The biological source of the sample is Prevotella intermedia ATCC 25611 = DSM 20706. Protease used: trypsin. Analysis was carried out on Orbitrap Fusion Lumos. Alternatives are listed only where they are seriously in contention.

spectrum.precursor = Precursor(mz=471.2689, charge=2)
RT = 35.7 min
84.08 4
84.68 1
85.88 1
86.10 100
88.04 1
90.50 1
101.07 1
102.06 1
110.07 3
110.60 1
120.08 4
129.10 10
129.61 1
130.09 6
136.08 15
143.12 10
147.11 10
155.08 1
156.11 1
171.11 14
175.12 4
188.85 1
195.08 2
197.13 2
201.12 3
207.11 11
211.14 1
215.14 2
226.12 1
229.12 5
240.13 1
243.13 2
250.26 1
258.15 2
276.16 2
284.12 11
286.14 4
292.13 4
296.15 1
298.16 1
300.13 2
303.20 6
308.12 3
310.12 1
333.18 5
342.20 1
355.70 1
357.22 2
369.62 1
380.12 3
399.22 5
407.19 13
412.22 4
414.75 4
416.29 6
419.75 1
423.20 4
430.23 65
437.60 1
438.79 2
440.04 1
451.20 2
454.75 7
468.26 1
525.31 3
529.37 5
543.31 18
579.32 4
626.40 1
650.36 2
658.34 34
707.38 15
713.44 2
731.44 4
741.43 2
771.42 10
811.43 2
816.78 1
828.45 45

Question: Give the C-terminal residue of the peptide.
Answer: Lysine (K).

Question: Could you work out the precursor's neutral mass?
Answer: The value is 940.523 Da, the product of (m/z − 1.00728) and 2.

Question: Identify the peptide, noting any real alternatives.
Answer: LGIDLPGEK
Certainty: very strong, 99%

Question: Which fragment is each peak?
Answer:
84.08  imm K-NH3
86.10  imm L/I
88.04  imm D
102.06  imm E
129.10  y1-H2O
130.09  y1-NH3
143.12  a2
147.11  y1
155.08  internal PG
171.11  b2
201.12  internal ID-CO
211.14  internal LP
229.12  internal ID
258.15  y2-H2O
276.16  y2
284.12  internal PGE
286.14  internal GID
333.18  y3
342.20  internal IDL
399.22  b4
412.22  y4-H2O
430.23  y4
525.31  y5-H2O
543.31  y5
658.34  y6
771.42  y7
828.45  y8

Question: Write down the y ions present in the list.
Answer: y1, y2, y3, y4, y5, y6, y7 and y8.

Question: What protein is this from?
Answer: Penicillin-binding protein 2 (mrdA, A0A2A6EF68), residues 415 to 423 (shared; other genes: 2).